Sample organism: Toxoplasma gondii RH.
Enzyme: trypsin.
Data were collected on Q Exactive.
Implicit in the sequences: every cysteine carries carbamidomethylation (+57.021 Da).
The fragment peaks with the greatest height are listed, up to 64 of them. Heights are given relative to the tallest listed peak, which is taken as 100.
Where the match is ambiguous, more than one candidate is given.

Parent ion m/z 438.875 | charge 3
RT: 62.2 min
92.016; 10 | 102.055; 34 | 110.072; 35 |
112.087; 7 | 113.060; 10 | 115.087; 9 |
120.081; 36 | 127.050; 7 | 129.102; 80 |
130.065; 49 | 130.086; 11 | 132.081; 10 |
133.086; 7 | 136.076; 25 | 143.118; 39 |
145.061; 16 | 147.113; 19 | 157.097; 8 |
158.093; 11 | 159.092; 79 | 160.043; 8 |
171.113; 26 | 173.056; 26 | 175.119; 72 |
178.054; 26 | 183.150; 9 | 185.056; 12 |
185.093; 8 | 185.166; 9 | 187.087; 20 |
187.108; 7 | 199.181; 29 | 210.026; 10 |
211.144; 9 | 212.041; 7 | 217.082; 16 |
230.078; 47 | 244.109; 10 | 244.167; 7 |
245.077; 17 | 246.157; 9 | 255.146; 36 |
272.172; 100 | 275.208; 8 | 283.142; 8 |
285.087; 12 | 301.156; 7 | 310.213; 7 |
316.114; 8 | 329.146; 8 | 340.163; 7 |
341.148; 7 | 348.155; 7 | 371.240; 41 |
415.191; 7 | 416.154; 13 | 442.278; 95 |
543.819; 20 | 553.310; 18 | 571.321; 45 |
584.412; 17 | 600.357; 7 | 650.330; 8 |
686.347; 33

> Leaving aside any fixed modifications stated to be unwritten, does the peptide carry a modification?
No.

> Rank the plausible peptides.
DGGVGGWDEAVPR
ID confidence: very high

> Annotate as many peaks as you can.
175.119	y1
272.172	y2
371.240	y3
442.278	y4
571.321	y5
686.347	y6
173.056	b2
230.078	b3
329.146	b4
158.093	y1-NH3
255.146	y2-NH3
553.310	y5-H2O
145.061	a2
129.102	internal-GV-CO
143.118	internal-AV-CO
157.097	internal-GV
171.113	internal-AV
217.082	internal-DE-CO
244.109	internal-GW
245.077	internal-DE
316.114	internal-DEA
416.154	internal-GGWD
102.055	immonium E
112.087	immonium R-NH3
159.092	immonium W

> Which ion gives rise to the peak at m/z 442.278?
m/z 442.278 is y4: the last 4 residues (AVPR), charge 1+.

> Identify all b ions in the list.
b2, b3 and b4.

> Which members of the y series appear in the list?
y1, y2, y3, y4, y5 and y6.